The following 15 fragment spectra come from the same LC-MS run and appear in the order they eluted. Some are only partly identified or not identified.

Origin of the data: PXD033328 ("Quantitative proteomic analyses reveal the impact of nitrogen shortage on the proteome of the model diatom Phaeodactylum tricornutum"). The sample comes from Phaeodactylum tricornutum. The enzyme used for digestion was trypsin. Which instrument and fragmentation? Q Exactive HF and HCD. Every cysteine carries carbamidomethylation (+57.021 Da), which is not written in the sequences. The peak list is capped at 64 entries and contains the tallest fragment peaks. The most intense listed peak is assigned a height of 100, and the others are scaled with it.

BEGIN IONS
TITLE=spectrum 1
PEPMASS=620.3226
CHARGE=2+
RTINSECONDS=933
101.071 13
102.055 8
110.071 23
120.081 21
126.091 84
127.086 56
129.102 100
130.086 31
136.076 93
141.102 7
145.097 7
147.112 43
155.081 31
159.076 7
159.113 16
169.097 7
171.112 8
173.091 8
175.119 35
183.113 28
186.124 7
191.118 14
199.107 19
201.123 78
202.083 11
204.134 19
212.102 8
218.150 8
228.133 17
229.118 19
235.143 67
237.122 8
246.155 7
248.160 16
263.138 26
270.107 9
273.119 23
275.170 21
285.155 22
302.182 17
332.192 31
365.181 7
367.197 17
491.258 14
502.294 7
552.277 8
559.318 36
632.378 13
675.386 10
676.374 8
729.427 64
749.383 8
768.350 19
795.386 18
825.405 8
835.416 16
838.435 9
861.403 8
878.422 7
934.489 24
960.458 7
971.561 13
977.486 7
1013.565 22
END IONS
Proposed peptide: YVVESK[Carbamyl]SGATR, 50%
What each peak is: 102.055 [E immonium], 136.076 [Y immonium], 175.119 [y1+], 235.143 [a2+], 263.138 [b2+], 491.258 [b4+], 749.383 [b6+], 861.403 [y8-NH3+], 878.422 [y8+], 960.458 [y9-NH3+], 977.486 [y9+]

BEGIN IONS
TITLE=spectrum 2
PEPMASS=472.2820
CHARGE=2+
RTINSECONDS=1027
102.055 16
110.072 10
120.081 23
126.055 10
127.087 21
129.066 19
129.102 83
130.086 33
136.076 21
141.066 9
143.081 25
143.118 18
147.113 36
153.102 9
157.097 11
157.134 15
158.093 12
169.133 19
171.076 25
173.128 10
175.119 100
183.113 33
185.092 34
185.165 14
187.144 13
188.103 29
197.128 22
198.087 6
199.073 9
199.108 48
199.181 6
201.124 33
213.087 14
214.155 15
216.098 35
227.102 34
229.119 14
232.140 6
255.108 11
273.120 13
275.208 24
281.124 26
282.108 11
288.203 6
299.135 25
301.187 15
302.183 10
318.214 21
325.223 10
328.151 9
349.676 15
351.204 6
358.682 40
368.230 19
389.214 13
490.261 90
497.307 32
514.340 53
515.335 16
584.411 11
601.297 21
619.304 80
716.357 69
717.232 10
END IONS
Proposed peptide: NTTIPVK[Carbamyl]K, 90%
What each peak is: 129.102 [y1-H2O+], 130.086 [y1-NH3+], 147.113 [y1+], 188.103 [a2+], 198.087 [b2-H2O+], 199.073 [b2-NH3+], 216.098 [b2+], 299.135 [b3-H2O+], 301.187 [y2-NH3+], 318.214 [y2+], 497.307 [y4-NH3+], 514.340 [y4+]

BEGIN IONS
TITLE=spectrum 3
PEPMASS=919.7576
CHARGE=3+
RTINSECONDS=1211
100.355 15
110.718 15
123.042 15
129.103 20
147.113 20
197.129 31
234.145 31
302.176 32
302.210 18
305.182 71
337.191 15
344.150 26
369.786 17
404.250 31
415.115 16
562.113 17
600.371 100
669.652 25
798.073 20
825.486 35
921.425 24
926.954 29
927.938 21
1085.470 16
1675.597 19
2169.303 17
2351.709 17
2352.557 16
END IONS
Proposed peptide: IDDSDQTQPAEEKDNEDGPAPVVASK via the M+2 peak, 90%
What each peak is: 129.103 [y1-H2O+], 147.113 [y1+], 197.129 [int(PV)], 234.145 [y2+], 305.182 [y3+], 404.250 [y4+], 600.371 [y6+], 825.486 [y9+], 926.954 [y18++]

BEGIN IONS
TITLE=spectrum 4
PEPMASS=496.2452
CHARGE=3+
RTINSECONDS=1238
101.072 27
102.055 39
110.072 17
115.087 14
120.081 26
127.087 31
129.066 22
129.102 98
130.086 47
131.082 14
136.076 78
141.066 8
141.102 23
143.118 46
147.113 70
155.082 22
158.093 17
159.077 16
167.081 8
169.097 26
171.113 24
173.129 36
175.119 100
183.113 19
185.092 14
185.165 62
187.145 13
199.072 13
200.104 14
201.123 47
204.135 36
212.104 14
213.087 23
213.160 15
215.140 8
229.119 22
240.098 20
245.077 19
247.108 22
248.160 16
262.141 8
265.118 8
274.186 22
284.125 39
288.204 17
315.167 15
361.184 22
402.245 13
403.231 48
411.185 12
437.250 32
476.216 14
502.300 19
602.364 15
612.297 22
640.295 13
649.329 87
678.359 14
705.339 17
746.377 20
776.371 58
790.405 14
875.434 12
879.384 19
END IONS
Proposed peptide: APPSETGVDEVAQGK via the M+2 peak, 99%
What each peak is: 101.072 [Q immonium], 102.055 [E immonium], 129.102 [y1-H2O+], 130.086 [y1-NH3+], 141.102 [a2+], 147.113 [y1+], 169.097 [b2+], 204.135 [y2+], 315.167 [y3-NH3+], 403.231 [y4+], 502.300 [y5+], 612.297 [a7+], 640.295 [b7+]

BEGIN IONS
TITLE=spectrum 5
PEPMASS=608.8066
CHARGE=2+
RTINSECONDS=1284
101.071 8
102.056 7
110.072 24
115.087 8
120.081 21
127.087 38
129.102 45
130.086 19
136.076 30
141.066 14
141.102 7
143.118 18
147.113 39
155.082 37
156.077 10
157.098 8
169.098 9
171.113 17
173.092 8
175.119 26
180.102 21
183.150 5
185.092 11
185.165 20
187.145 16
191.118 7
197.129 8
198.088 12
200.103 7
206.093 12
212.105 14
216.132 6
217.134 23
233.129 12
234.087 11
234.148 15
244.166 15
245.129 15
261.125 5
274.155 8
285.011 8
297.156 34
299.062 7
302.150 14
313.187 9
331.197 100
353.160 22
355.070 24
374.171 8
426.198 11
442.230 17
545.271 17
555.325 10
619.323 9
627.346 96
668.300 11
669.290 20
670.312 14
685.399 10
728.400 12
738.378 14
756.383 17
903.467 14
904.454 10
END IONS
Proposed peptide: GTGPFEPAQPSK via the M+1 peak, 99%
What each peak is: 101.071 [Q immonium], 102.056 [E immonium], 120.081 [F immonium], 129.102 [y1-H2O+], 130.086 [y1-NH3+], 141.066 [b2-H2O+], 147.113 [y1+], 198.088 [b3-H2O+], 216.132 [y2-H2O+], 234.148 [y2+], 297.156 [int(PAQ)], 302.150 [int(GPF)], 313.187 [y3-H2O+], 331.197 [y3+], 374.171 [int(PFE)], 426.198 [int(EPAQ)], 442.230 [y4-NH3+], 627.346 [y6+], 668.300 [b7-H2O+], 738.378 [y7-H2O+], 756.383 [y7+], 903.467 [y8+]

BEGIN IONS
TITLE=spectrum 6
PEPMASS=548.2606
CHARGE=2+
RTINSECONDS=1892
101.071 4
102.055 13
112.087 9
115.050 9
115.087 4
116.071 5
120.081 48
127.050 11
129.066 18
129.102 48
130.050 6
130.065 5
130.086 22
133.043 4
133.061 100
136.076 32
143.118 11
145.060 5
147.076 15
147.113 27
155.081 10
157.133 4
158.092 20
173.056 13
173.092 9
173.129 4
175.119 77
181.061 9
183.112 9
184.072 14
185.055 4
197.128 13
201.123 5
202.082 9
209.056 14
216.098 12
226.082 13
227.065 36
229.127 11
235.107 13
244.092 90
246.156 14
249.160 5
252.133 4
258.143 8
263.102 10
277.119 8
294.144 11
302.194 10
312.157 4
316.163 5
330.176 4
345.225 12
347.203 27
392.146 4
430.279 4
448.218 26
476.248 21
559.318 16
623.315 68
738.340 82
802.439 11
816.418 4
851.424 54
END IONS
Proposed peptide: DQIDFETAR via the M+1 peak, 99%
What each peak is: 101.071 [Q immonium], 102.055 [E immonium], 112.087 [R-NH3 immonium], 120.081 [F immonium], 155.081 [int(TA-H2O)], 158.092 [y1-NH3+], 173.092 [int(TA)], 175.119 [y1+], 216.098 [a2+], 226.082 [b2-H2O+], 227.065 [b2-NH3+], 229.127 [y2-NH3+], 235.107 [int(DF-CO)], 244.092 [b2+], 246.156 [y2+], 263.102 [int(DF)], 277.119 [int(FE)], 312.157 [y5++], 330.176 [y3-NH3+], 347.203 [y3+], 392.146 [int(DFE)], 476.248 [y4+], 623.315 [y5+], 738.340 [y6+], 851.424 [y7+]

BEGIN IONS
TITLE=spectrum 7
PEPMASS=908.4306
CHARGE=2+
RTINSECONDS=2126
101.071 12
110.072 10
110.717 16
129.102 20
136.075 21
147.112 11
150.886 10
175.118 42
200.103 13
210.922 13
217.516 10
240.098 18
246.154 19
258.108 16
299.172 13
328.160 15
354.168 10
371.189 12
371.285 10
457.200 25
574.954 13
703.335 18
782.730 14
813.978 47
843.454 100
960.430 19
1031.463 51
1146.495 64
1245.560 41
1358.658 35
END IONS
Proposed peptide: AQQELVDAEQAEQEAR via the M+1 peak, 99%
What each peak is: 101.071 [Q immonium], 175.118 [y1+], 200.103 [b2+], 240.098 [int(QE-H2O)], 246.154 [y2+], 258.108 [int(QE)], 328.160 [b3+], 371.189 [int(QEL)], 457.200 [b4+], 703.335 [y6+], 960.430 [y8+], 1031.463 [y9+], 1146.495 [y10+], 1245.560 [y11+], 1358.658 [y12+]

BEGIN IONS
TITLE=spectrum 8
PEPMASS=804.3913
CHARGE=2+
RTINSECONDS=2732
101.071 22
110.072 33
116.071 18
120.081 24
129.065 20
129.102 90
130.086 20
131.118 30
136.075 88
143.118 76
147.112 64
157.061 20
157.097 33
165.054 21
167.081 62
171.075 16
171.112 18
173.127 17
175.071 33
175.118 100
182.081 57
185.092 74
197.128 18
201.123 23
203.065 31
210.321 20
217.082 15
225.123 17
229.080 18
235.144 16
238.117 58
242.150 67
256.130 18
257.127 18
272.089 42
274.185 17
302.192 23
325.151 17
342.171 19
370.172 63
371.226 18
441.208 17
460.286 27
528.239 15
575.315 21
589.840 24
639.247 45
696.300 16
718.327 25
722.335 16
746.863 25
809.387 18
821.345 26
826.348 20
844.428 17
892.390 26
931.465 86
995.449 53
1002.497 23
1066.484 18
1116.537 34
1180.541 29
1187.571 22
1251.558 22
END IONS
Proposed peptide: AVPSANASWM[Oxidation]DSVVR via the M+2 peak, 99%
What each peak is: 143.118 [a2+], 171.112 [b2+], 175.118 [y1+], 274.185 [y2+], 460.286 [y4+], 575.315 [y5+], 718.327 [y13++], 722.335 [y6+], 844.428 [y7-CH4SO+], 995.449 [y8+], 1002.497 [y9-CH4SO+], 1066.484 [y9+], 1116.537 [y10-CH4SO+], 1180.541 [y10+], 1187.571 [y11-CH4SO+], 1251.558 [y11+]

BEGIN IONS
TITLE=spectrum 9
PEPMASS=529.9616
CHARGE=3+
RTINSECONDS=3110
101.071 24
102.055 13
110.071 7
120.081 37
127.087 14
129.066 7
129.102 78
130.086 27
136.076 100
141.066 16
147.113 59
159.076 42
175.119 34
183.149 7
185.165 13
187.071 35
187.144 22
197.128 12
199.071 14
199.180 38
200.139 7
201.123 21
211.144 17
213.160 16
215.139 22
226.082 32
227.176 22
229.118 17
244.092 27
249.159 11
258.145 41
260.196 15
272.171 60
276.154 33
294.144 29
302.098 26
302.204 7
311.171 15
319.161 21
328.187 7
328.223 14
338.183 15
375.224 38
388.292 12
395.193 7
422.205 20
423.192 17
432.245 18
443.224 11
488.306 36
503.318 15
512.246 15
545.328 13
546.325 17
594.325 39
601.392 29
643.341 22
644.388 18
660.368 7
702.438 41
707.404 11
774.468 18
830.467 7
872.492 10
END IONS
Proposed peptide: no confident match

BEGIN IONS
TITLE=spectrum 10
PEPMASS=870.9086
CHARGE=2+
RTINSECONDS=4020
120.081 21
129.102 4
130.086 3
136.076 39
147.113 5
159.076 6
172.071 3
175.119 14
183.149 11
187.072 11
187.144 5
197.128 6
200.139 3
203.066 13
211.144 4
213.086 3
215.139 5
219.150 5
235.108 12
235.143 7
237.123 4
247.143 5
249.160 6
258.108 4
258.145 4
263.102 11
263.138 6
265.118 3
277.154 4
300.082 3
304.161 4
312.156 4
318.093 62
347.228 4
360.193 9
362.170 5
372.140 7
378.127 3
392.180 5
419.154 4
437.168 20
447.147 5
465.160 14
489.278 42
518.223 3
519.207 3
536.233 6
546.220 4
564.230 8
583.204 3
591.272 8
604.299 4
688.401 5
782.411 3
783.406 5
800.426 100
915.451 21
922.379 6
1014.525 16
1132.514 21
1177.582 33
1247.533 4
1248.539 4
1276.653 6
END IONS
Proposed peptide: LTYLDPLSEDASEER via the M+3 peak, 90%
What each peak is: 136.076 [Y immonium], 175.119 [y1+], 187.144 [a2+], 197.128 [b2-H2O+], 215.139 [b2+], 304.161 [y2+], 360.193 [b3-H2O+], 392.180 [int(YLD)], 591.272 [y5+], 922.379 [y8+], 1014.525 [b9-H2O+], 1132.514 [y10+], 1247.533 [y11+], 1248.539 [y11+ iso1]

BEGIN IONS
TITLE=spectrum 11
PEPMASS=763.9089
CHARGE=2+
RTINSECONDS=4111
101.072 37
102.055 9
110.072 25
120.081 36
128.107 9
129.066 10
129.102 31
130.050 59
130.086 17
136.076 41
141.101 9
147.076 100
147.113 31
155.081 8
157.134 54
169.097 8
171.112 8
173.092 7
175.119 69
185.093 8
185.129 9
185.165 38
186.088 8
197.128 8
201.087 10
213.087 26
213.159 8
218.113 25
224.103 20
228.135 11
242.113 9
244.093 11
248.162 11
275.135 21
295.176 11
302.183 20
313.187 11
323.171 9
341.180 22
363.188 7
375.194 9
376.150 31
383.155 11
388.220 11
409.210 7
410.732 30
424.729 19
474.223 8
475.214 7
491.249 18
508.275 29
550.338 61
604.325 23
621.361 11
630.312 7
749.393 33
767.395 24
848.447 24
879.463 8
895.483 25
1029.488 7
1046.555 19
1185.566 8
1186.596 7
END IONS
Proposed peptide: LVQGVDFYLQDTK via the M+1 peak, 90%
What each peak is: 101.072 [Q immonium], 120.081 [F immonium], 129.102 [y1-H2O+], 130.086 [y1-NH3+], 136.076 [Y immonium], 147.113 [y1+], 185.165 [a2+], 213.159 [b2+], 248.162 [y2+], 363.188 [y3+], 375.194 [y6-H2O++], 474.223 [y4-NH3+], 491.249 [y4+], 604.325 [y5+], 749.393 [y6-H2O+], 767.395 [y6+], 1029.488 [y8+], 1185.566 [y10+]

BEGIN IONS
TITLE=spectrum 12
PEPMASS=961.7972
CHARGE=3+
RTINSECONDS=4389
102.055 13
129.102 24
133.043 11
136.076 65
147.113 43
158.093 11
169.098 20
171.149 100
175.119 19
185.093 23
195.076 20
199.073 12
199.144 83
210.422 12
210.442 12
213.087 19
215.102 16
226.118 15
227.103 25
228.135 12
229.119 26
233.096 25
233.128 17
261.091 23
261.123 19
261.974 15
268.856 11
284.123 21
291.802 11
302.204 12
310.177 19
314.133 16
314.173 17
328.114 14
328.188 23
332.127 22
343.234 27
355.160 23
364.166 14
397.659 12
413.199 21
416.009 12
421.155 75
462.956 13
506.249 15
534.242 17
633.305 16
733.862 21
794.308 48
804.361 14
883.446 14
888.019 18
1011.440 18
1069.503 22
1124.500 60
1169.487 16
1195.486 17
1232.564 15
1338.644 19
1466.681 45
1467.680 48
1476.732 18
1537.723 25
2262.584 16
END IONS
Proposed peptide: VVETDPAPYCIVAPDTVIHCEGDPVK via the M+2 peak, 90%
What each peak is: 102.055 [E immonium], 129.102 [y1-H2O+], 133.043 [C(cam) immonium], 136.076 [Y immonium], 147.113 [y1+], 171.149 [a2+], 199.144 [b2+], 284.123 [int(DPA)], 310.177 [b3-H2O+], 314.133 [int(TDP)], 328.188 [b3+], 343.234 [y3+], 421.155 [int(PYC)], 534.242 [int(PYCI)], 633.305 [int(PYCIV)], 733.862 [y13++], 804.361 [y7+], 1466.681 [y13+], 1467.680 [y13+ iso1], 1537.723 [y14+]

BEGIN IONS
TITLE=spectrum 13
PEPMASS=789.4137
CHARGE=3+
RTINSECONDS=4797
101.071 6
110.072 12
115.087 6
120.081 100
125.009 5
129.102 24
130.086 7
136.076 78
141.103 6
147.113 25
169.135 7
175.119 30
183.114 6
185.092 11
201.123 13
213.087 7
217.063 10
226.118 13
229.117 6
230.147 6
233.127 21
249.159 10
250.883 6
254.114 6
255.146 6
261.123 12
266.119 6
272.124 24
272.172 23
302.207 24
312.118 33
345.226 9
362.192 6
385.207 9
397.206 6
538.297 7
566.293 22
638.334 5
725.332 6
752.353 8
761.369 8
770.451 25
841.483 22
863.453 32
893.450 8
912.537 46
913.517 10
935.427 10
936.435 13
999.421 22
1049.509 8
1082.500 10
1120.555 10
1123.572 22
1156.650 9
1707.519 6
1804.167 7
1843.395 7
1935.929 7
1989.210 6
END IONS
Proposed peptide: LDIDHASPSLAM[Oxidation]SVAAGNTLLPR via the M+1 peak, 90%
What each peak is: 110.072 [H immonium], 175.119 [y1+], 201.123 [a2+], 229.117 [b2+], 254.114 [int(SPS-H2O)], 255.146 [y2-NH3+], 272.124 [int(SPS)], 272.172 [y2+], 385.207 [int(SPSL)], 752.353 [b7+], 770.451 [y7+], 841.483 [y8+], 912.537 [y9+], 936.435 [b9+], 1049.509 [b10+], 1120.555 [b11+]

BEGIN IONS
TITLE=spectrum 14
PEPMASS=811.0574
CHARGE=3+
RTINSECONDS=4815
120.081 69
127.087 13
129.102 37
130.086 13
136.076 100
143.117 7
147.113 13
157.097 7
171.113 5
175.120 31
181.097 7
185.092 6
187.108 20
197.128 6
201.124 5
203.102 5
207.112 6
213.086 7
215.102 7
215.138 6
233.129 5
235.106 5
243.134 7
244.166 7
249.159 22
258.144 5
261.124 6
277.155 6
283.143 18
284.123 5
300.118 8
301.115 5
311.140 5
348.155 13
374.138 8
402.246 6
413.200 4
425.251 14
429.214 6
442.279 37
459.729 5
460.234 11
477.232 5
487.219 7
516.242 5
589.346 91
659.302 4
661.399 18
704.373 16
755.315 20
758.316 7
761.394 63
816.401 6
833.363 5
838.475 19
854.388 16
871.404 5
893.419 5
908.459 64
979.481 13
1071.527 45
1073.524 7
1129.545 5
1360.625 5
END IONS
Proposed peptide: TTKEPM[Oxidation]EIEN[Deamidated]GIYFGDFPAVR, 85%
What each peak is: 120.081 [F immonium], 136.076 [Y immonium], 143.117 [int(GI-CO)], 157.097 [b3-H2O++], 171.113 [int(GI)], 175.120 [y1+], 185.092 [b2-H2O+], 203.102 [b2+], 215.138 [int(EI-CO)], 243.134 [int(EI)], 249.159 [int(IY-CO)], 258.144 [int(KE)], 277.155 [int(IY)], 283.143 [int(YF-CO)], 311.140 [int(YF)], 374.138 [int(EPM[Oxidation])], 425.251 [y4-NH3+], 442.279 [y4+], 460.234 [b4+], 487.219 [int(PM[Oxidation]EI)], 589.346 [y5+], 704.373 [y6+], 761.394 [y7+], 833.363 [b7+], 908.459 [y8+], 1071.527 [y9+], 1360.625 [b12+]

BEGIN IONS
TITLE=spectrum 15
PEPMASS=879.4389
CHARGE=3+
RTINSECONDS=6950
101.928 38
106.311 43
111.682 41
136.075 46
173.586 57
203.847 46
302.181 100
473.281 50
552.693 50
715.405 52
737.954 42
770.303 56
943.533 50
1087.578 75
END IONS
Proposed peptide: ESVFDIINANAGGPYGSEVLEGIQR via the M+1 peak, 55%
What each peak is: 136.075 [Y immonium], 473.281 [y4+], 715.405 [y6+], 943.533 [y8+], 1087.578 [y10+]